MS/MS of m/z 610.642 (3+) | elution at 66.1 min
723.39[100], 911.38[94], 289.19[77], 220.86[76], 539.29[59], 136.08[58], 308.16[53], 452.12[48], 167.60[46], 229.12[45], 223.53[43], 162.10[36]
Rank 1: IDAVHMDEPVALSYAAK
Confidence in the match: 0.90
Mods: none | Intensity explained: 59% | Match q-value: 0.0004 | Protein: Amino acid ABC transporter, amino acid-binding protein (SP_1394, A0A0H2UQR1) | Taxon: Streptococcus pneumoniae | Neutral mass: 1828.904 Da | Stretches of unproven order: I1-D2, A3-E8, P9-V10, A11-L12, S13-Y14, A15-K17
Peak annotations:
289.19,y3
539.29,y5
723.39,y7
229.12,b2
911.38,b8
136.08,imm Y

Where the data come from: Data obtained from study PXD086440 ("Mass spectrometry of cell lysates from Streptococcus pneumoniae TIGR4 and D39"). Species in the dataset: Streptococcus pneumoniae TIGR4 and Streptococcus pneumoniae D39. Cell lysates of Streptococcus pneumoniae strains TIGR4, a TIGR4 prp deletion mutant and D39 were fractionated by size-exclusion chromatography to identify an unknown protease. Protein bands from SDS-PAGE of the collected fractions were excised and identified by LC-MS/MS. The peptides result from digestion with trypsin. Spectra were acquired by HCD fragmentation; the instrument was Q Exactive HF.